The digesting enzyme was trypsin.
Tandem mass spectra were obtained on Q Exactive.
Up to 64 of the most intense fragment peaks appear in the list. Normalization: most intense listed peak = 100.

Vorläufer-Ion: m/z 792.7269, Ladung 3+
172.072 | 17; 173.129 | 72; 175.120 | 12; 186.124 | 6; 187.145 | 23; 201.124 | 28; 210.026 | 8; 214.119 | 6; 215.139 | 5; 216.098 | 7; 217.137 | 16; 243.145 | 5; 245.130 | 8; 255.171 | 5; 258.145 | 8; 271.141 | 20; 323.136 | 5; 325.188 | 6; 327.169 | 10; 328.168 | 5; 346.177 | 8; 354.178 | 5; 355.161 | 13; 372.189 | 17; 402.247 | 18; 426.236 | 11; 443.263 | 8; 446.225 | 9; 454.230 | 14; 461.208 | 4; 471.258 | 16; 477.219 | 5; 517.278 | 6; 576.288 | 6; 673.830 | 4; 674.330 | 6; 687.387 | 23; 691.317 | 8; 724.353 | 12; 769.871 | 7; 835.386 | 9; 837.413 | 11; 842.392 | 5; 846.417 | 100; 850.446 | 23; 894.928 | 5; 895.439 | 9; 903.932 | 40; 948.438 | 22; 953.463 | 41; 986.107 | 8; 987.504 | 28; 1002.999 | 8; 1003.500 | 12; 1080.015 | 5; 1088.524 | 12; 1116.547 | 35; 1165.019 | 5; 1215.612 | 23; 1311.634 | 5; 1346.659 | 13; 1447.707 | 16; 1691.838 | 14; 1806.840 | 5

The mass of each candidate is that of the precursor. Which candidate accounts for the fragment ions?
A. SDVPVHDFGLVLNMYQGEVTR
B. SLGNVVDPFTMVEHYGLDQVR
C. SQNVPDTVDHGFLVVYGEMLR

B; SLGNVVDPFTMVEHYGLDQVR. The b and y ion matches total 1 for A, 23 for B and 2 for C.

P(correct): 0.99
Ions assigned: 172.072 internal GN | 173.129 a(2) | 175.120 y(1) | 186.124 internal NV-CO | 201.124 b(2) | 214.119 internal NV | 245.130 internal PF | 258.145 b(3) | 271.141 internal GNV | 328.168 internal PFT-H2O | 346.177 internal PFT | 354.178 b(4)-H2O | 355.161 b(4)-NH3 | 372.189 b(4) | 402.247 y(3) | 443.263 a(5) | 454.230 b(5)-NH3 | 461.208 internal DPFT | 471.258 b(5) | 477.219 internal PFTM | 517.278 y(4) | 576.288 internal PFTMV | 673.830 y(11)^2 | 674.330 y(11)^2 M+1 | 687.387 y(6) | 724.353 y(12)^2 | 837.413 y(14)-H2O^2 | 846.417 y(14)^2 | 850.446 y(7) | 894.928 y(15)-H2O^2 | 903.932 y(15)^2 | 953.463 y(16)^2 | 987.504 y(8) | 1002.999 y(17)^2 | 1003.500 y(17)^2 M+1 | 1080.015 y(19)-NH3^2 | 1088.524 y(19)^2 | 1116.547 y(9) | 1215.612 y(10) | 1346.659 y(11) | 1447.707 y(12) | 1691.838 y(14) | 1806.840 y(15)